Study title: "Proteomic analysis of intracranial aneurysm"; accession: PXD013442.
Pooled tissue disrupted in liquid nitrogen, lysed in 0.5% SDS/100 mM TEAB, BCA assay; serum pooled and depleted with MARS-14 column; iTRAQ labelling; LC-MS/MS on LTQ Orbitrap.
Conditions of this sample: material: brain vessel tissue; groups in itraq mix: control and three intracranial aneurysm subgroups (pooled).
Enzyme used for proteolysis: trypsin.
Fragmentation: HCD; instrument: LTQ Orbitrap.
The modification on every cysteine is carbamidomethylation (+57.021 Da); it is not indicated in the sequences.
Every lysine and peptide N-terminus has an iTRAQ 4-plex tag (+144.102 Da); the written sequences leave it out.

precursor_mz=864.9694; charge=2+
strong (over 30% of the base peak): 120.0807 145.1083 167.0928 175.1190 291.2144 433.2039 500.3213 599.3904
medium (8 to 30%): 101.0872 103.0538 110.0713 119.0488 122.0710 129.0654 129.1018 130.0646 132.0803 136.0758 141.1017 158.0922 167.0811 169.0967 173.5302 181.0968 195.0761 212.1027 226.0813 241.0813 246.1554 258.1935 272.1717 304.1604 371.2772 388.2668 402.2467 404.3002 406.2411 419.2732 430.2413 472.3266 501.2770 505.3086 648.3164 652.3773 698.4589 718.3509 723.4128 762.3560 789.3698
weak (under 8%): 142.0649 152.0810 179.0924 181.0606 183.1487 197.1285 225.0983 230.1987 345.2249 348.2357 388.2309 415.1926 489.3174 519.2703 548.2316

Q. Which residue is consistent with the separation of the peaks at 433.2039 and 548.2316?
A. The peaks are 115.0277 apart, matching aspartate (D) with residue mass 115.0269.

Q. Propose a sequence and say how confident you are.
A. ILEVVNQIQDEER [0.99]

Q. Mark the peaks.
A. {"145.1083": "intact tag", "158.0922": "y1-NH3", "175.1190": "y1", "230.1987": "a1", "258.1935": "b1", "304.1604": "y2", "371.2772": "b2", "415.1926": "y3-H2O", "433.2039": "y3", "472.3266": "a3", "500.3213": "b3", "548.2316": "y4", "599.3904": "b4", "698.4589": "b5", "789.3698": "y6"}

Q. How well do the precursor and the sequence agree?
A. m/z calculated: 864.9661. Resulting error: +3.9 ppm.